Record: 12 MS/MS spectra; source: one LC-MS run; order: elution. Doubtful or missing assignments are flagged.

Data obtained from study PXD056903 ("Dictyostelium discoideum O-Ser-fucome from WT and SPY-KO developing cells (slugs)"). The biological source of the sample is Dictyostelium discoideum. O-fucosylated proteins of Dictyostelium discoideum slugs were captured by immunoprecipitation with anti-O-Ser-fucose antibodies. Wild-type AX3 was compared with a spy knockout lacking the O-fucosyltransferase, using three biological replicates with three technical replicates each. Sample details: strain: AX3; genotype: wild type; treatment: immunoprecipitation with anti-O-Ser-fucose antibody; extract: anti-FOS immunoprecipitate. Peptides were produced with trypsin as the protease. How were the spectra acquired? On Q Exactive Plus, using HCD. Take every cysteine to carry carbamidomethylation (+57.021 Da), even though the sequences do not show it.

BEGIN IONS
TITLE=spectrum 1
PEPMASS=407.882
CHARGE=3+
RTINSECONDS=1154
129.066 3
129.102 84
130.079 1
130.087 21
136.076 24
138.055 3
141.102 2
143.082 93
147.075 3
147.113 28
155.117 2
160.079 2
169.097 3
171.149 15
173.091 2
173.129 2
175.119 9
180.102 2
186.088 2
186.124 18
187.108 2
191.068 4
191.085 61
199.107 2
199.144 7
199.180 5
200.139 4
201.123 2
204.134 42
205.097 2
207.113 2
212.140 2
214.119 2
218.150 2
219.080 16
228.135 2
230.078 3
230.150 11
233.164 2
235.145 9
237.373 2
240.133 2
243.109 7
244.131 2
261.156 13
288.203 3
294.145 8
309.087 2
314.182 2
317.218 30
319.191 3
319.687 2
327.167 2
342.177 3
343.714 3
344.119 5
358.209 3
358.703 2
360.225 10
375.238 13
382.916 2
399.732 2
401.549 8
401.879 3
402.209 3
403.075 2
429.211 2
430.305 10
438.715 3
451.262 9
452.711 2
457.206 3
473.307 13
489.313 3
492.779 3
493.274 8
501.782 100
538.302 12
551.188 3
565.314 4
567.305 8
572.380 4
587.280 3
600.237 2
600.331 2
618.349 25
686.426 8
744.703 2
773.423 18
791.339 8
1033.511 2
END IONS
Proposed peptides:
  SMTKDNNLLGK selected as M+1, 0.95
Fragment ions:
  501.78 y9++
  129.10 y1-H2O
  191.09 a2
  204.13 y2
  317.22 y3
  147.11 y1
  130.09 y1-NH3
  186.12 y2-H2O
  773.42 y7
  219.08 b2
  230.15 int. TK
  430.31 y4
  451.26 y8++
  401.55 precursor-H2O+++
  567.31 y10++
  493.27 y9-NH3++
  791.34 b7
  344.12 int. DNN
  200.14 int. NL-CO
  402.21 precursor-NH3+++ isotope
  230.08 int. DN
  457.21 int. DNNL
  401.88 precursor-NH3+++
  492.78 y9-H2O++
  342.18 int. NNL
  244.13 int. KD
  212.14 int. TK-H2O
  228.14 int. NL
  187.11 y2-NH3
  452.71 b8++

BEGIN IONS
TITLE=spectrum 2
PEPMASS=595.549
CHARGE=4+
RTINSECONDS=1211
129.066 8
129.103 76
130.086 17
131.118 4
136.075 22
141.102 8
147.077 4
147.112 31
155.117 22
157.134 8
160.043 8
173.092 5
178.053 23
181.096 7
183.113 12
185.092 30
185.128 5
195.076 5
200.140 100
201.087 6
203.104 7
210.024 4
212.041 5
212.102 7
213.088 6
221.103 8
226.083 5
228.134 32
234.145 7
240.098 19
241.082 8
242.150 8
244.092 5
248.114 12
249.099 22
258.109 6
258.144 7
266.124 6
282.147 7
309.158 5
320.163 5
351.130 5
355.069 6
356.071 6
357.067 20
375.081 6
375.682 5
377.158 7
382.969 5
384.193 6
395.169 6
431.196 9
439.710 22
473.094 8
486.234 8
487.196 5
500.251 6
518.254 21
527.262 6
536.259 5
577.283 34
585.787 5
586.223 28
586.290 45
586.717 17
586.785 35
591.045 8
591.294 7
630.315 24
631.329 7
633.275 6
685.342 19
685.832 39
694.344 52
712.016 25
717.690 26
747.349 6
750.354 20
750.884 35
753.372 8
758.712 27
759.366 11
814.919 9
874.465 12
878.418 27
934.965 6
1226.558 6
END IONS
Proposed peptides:
  NIQHEQQIQEQQDKLNQEK selected as M+1, 0.99
Fragment ions:
  200.14 a2
  129.10 y1-H2O
  694.34 y11++
  586.29 y14+++
  685.83 y11-NH3++
  750.88 y12++
  228.13 b2
  147.11 y1
  878.42 b7
  717.69 y17+++
  630.32 y10++
  439.71 b7++
  518.25 y4
  750.35 b6
  685.34 y11-H2O++
  240.10 int. EQ-H2O
  130.09 y1-NH3
  874.47 y7
  431.20 b7-NH3++
  814.92 y13++
  591.05 precursor-NH3++++
  242.15 int. IQ
  377.16 int. QHE-H2O
  258.14 y2-H2O
  591.29 precursor-NH3++++ isotope
  631.33 y5
  258.11 int. EQ
  934.97 y15-NH3++
  500.25 y4-H2O
  266.12 int. QH
  395.17 int. QHE
  375.68 b6++
  244.09 int. QD

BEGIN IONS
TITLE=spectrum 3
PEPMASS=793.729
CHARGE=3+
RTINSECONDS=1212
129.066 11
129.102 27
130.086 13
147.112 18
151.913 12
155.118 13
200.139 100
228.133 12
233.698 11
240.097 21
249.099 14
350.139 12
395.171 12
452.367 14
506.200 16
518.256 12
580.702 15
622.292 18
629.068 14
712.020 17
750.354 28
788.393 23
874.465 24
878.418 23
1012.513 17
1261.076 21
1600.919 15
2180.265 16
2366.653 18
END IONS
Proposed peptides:
  NIQHEQQIQEQQDKLNQEK selected as M+1, 0.90
Fragment ions:
  200.14 a2
  750.35 b6
  129.10 y1-H2O
  874.47 y7
  878.42 b7
  622.29 b5
  147.11 y1
  130.09 y1-NH3
  518.26 y4
  228.13 b2

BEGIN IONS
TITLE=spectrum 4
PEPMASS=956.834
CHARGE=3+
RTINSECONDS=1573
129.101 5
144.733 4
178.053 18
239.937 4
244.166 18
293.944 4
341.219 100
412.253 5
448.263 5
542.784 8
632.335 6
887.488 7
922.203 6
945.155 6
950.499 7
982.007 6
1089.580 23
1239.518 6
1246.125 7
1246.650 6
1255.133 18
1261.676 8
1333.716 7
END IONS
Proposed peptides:
  KATTTAAATTTTAAATTATATTTTATTAPPK selected as M+1, 0.60
Fragment ions:
  341.22 y3
  1089.58 y11
  1255.13 b28-H2O++
  244.17 y2
  1261.68 y13
  950.50 precursor-H2O+++
  1333.72 b15
  887.49 y9
  982.01 b22-H2O++
  129.10 y1-H2O
  412.25 y4

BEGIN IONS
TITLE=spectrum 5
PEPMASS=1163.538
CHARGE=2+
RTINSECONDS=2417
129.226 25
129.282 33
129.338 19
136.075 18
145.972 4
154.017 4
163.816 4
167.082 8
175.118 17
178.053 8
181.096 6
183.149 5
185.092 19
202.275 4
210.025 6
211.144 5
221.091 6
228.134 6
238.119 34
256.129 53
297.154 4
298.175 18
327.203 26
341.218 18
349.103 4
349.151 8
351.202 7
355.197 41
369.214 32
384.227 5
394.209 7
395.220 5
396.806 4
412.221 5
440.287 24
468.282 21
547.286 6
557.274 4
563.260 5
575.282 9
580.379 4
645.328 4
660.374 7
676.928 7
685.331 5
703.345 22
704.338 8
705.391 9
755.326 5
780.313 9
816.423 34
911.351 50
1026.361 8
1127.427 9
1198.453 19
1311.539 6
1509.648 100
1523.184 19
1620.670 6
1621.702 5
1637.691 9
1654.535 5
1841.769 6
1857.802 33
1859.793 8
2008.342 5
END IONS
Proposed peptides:
  IPSAVGYQPTLATDMGCMQER selected as M+1, 0.99
Fragment ions:
  1509.65 y13
  256.13 int. PSA
  911.35 y7
  355.20 int. PSAV
  238.12 int. PSA-H2O
  816.42 b8
  1857.80 y16
  369.21 b4
  440.29 a5
  468.28 b5
  185.09 int. PS
  1198.45 y10
  298.18 b3
  341.22 a4
  136.08 immonium Y
  175.12 y1
  1637.69 y14
  575.28 int. PSAVGY
  780.31 y6
  1127.43 y9
  349.15 int. GYQ
  167.08 int. PS-H2O
  351.20 b4-H2O
  228.13 int. AVG
  1311.54 y11
  221.09 int. GY
  1620.67 y14-NH3
  183.15 a2
  563.26 y4
  755.33 y13++
  412.22 int. PSAVG
  211.14 b2

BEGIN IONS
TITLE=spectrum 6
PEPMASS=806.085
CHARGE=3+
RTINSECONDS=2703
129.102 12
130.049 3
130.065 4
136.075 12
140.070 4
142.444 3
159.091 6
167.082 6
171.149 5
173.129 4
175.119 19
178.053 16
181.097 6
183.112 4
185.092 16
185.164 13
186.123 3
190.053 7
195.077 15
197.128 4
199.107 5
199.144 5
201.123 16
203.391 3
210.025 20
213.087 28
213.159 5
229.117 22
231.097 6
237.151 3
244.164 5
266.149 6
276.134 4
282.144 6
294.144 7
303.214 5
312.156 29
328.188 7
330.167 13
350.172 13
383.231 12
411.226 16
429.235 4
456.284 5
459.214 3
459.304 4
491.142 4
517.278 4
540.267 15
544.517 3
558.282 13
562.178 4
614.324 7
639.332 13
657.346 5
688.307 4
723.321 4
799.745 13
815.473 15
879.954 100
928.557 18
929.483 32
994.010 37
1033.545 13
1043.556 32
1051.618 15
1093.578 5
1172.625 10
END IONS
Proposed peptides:
  ETVVEVPTTTWEDIGGLEGVKR selected as M+1, 0.99
Fragment ions:
  879.95 y16++
  994.01 y18++
  929.48 y17++
  312.16 b3-H2O
  213.09 b2-H2O
  229.12 int. VE
  175.12 y1
  928.56 y9
  201.12 int. TV
  411.23 b4-H2O
  815.47 y8
  540.27 b5-H2O
  639.33 b6-H2O
  330.17 b3
  558.28 b5
  799.75 precursor-H2O+++
  1172.63 y11
  328.19 int. VVE
  159.09 immonium W
  231.10 b2
  181.10 int. PT-H2O
  657.35 b6
  199.14 int. VV
  171.15 int. VV-CO
  199.11 int. PT
  303.21 y2
  459.30 y4
  429.24 b4
  197.13 int. VP
  173.13 int. TV-CO
  183.11 int. TV-H2O

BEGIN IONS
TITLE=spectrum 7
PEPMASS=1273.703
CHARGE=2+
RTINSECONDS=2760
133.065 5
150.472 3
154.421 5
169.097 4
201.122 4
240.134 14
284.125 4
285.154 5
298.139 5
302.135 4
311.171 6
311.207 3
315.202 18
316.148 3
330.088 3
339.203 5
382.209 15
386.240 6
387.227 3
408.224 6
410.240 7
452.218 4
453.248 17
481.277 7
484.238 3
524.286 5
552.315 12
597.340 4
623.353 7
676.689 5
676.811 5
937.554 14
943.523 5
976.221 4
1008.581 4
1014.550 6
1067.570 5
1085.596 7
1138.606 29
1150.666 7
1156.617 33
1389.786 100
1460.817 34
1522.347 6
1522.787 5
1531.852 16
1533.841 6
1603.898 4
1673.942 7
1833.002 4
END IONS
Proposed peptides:
  VDSILSVSAAAAAPAAAAAPVAAAAAAPAK selected as M+1, 0.90
Fragment ions:
  1389.79 y17
  1460.82 y18
  1156.62 b13
  1138.61 b13-H2O
  315.20 y3
  453.25 int. PAAAAA
  1531.85 y19
  382.21 int. PAAAA
  937.55 y11
  240.13 int. AAP
  481.28 int. PVAAAA
  410.24 int. PVAAA
  1673.94 y21
  1150.67 y14
  1085.60 b12
  311.17 int. AAAP
  1014.55 b11
  386.24 y4
  298.14 int. DSI-H2O
  943.52 b10
  339.20 int. AAPV
  285.15 int. AAAA
  1067.57 b12-H2O
  1008.58 y12
  302.14 b3
  169.10 int. AP
  284.13 b3-H2O
  201.12 y2-NH3
  387.23 int. LSVS
  316.15 int. DSI

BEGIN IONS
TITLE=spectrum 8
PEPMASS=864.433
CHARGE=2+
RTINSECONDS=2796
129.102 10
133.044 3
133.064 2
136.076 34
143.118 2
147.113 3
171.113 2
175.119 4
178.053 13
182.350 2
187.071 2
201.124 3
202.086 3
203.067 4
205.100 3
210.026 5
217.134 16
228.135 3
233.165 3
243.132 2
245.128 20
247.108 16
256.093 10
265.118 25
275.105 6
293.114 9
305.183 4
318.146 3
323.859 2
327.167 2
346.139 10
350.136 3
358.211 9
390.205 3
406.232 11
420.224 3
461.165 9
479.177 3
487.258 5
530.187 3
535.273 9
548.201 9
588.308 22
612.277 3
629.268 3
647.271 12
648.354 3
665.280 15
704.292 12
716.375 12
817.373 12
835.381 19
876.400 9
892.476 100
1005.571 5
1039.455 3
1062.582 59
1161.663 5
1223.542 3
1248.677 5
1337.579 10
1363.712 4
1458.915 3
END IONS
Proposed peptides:
  EYADSVGIPFLETSAK selected as M+1, 0.99
Fragment ions:
  892.48 y8
  1062.58 y10
  136.08 immonium Y
  265.12 a2
  588.31 int. PFLET
  245.13 int. PF
  835.38 b8
  217.13 int. PF-CO
  665.28 b6
  647.27 b6-H2O
  817.37 b8-H2O
  704.29 b7-H2O
  406.23 y4
  129.10 y1-H2O
  346.14 b3-H2O
  358.21 int. IPF
  461.17 b4-H2O
  535.27 y5
  548.20 b5-H2O
  293.11 b2
  275.11 b2-H2O
  487.26 int. PFLE
  1248.68 y12
  1161.66 y11
  1005.57 y9
  203.07 int. DS
  1363.71 y13
  305.18 y3
  390.21 int. FLE
  350.14 int. YAD
  147.11 y1
  479.18 b4
  648.35 y6
  201.12 y2-NH3
  243.13 int. LE
  187.07 int. AD
  143.12 int. GI-CO
  171.11 int. GI

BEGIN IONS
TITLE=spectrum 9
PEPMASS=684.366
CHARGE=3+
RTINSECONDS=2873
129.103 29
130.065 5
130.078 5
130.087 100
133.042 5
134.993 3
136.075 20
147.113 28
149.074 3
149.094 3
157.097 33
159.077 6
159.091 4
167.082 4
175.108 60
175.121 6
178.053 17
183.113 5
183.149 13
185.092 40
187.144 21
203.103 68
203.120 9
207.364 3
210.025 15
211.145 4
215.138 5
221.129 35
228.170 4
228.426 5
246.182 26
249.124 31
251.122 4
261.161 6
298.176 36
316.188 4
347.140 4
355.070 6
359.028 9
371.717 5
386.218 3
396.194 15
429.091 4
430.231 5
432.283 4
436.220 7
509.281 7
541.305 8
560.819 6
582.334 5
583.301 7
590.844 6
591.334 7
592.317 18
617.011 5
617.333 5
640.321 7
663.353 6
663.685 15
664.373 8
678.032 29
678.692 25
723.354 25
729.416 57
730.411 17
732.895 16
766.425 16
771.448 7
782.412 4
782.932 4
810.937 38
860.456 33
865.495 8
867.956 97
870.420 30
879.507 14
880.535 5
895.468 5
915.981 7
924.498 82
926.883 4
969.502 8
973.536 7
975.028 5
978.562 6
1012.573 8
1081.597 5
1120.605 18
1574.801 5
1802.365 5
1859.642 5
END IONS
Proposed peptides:
  TTLNGVRPIEVFMCSVVK selected as M+1, 0.99
Fragment ions:
  130.09 y1-NH3
  867.96 y15++
  924.50 y16++
  203.10 b2
  175.11 a2
  185.09 b2-H2O
  810.94 y14++
  298.18 b3-H2O
  157.10 int. GV
  870.42 y7
  129.10 y1-H2O
  678.03 precursor-H2O+++
  147.11 y1
  246.18 y2
  723.35 y6
  187.14 int. TL-CO
  592.32 y5
  732.90 y12++
  183.15 int. PI-CO
  664.37 b12++
  541.31 b10++
  969.50 y8
  915.98 y16-NH3++
  590.84 b11++
  133.04 immonium C(cam)
  975.03 y17++
  582.33 b11-NH3++
  371.72 b7++
  1081.60 b10
  215.14 int. TL
  430.23 b4
  347.14 int. CSV
  432.28 y4
  211.15 int. PI
  316.19 b3
  228.17 y2-H2O

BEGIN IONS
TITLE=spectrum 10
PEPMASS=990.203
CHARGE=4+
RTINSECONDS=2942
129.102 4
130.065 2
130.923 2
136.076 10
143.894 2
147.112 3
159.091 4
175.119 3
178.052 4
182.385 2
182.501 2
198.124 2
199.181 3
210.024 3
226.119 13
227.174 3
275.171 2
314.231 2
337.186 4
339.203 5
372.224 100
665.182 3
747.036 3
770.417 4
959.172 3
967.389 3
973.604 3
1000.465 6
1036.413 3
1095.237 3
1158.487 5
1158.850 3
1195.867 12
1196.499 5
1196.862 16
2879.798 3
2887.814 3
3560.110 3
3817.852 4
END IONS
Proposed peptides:
  LLSKPLQWMFSNFDESSSSSSSSSSSYDDGNNIPQK selected as M+1, 0.60
Fragment ions:
  372.22 y3
  226.12 int. PQ
  136.08 immonium Y
  1000.47 y9
  339.20 int. PLQ
  159.09 immonium W
  770.42 y7
  129.10 y1-H2O
  147.11 y1
  227.17 b2
  199.18 a2
  198.12 int. PQ-CO
  275.17 y2

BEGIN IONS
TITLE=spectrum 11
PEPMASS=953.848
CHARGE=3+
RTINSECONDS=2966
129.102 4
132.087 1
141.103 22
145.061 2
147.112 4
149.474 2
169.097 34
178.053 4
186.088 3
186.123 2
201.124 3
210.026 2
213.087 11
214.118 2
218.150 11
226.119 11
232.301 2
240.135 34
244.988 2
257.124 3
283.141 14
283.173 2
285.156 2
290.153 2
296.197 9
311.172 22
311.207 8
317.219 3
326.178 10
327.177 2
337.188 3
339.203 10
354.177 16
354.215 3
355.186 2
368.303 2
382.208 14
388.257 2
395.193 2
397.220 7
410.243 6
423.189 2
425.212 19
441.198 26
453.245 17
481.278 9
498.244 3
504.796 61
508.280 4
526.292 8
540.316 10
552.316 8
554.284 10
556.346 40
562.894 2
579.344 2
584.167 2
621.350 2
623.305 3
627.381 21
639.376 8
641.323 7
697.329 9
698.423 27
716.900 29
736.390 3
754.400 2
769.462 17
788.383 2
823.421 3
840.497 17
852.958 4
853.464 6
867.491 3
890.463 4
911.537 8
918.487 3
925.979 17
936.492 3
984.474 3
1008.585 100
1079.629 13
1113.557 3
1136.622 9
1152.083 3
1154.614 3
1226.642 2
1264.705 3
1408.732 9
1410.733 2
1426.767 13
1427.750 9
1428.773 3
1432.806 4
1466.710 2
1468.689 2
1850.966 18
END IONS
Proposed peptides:
  LSIPDIDLSSLGSGAPAGGAAPAAAAAPAAVAK selected as M+1, 0.99
Fragment ions:
  1008.59 y12
  504.80 y12++
  556.35 y6
  169.10 int. AP
  240.14 int. APA
  716.90 y18++
  698.42 y8
  441.20 int. PDID
  141.10 int. AP-CO
  311.17 int. AAPA
  627.38 y7
  1850.97 b21
  769.46 y9
  453.25 int. PAAAAA
  840.50 y10
  354.18 int. PAGGA
  283.14 int. PAGG
  382.21 int. PAAAA
  1426.77 b15
  1079.63 y13
  226.12 int. GAP
  213.09 int. PD
  218.15 y2
  339.20 int. PAAV
  554.28 int. PDIDL
  540.32 y13++
  1136.62 b11-H2O
  296.20 b3-H2O
  1408.73 b15-H2O
  911.54 y11
  639.38 b6
  526.29 b5
  410.24 int. PAAVA
  853.46 y22++ isotope
  852.96 y22++
  508.28 b5-H2O
  147.11 y1
  129.10 y1-H2O
  1432.81 y18
  1264.71 y16
  186.09 int. AGG
  736.39 b7-H2O
  257.12 int. AGGA
  201.12 b2
  867.49 b8
  936.49 b9-H2O
  317.22 y3
  754.40 b7
  214.12 int. AAA
  145.06 int. GS
  285.16 int. AAAA
  388.26 y4

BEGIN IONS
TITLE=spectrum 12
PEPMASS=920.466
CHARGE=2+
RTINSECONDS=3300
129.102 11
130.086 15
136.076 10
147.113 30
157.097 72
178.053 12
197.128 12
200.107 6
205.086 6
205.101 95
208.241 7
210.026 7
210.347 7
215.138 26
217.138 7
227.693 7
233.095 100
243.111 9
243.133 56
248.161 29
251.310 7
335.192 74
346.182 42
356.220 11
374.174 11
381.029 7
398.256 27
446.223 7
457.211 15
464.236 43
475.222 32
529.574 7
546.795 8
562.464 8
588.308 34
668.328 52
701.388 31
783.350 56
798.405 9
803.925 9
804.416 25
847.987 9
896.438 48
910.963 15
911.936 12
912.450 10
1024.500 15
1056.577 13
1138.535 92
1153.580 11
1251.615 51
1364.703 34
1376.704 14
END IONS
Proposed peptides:
  TMLELLNQLDGFESTK selected as M+1, 0.99
Fragment ions:
  233.10 b2
  205.10 a2
  1138.54 y10
  335.19 y3
  783.35 y7
  243.13 int. LE
  668.33 y6
  1251.62 y11
  896.44 y8
  464.24 y4
  346.18 b3
  1364.70 y12
  588.31 b5
  475.22 b4
  701.39 b6
  147.11 y1
  248.16 y2
  215.14 int. LE-CO
  457.21 b4-H2O
  910.96 precursor-H2O++
  130.09 y1-NH3
  1024.50 y9
  1056.58 b9
  1153.58 b10-H2O
  356.22 int. LEL
  129.10 y1-H2O
  374.17 int. MLE
  803.93 y14++
  243.11 int. NQ
  798.41 b7-NH3
  446.22 y4-H2O